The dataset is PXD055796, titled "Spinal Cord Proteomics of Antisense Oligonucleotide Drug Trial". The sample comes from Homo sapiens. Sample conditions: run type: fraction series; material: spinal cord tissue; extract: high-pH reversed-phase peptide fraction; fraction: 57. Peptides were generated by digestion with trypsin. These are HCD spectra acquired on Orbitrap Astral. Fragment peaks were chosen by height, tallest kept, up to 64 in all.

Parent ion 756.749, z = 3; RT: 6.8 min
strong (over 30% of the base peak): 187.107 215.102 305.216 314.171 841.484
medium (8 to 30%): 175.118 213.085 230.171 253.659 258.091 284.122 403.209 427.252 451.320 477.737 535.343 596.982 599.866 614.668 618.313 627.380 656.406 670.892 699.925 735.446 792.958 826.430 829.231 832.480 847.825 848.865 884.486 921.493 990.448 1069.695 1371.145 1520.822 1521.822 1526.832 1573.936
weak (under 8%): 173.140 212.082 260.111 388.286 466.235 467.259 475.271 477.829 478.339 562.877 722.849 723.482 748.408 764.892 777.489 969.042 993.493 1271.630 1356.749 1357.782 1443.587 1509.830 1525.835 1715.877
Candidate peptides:
1) DVVIC(+57.02)PDASLEDAK(+304.21)K(+304.21): 99%
Mods: carbamidomethylation on C5, a TMTpro tag on K14 and a TMTpro tag on K15 | Calculated monoisotopic mass: 2267.2328 Da | Share of listed intensity explained: 56% | Backbone bonds with an ion: 12 of 14 | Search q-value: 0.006 | Protein match: Parkinson disease protein 7 (PARK7, Q99497) | Location: 49-63 | Species: Homo sapiens | Neutral mass: 2267.225 Da
Peak assignments: 215.102 b2+, 841.484 y10++, 314.171 b3+, 305.216 intact tag, 187.107 a2+, 735.446 y8++, 792.958 y9++, 699.925 y7++, 535.343 y4++, 451.320 y1+, 427.252 b4+, 921.493 y11++, 656.406 y6++, 832.480 y10-H2O++, 1069.695 y4+, 213.085 internal PD, 599.866 y5++, 284.122 internal PDA, 258.091 internal C(+57.02)P, 969.042 y12-H2O++, 477.829 y3++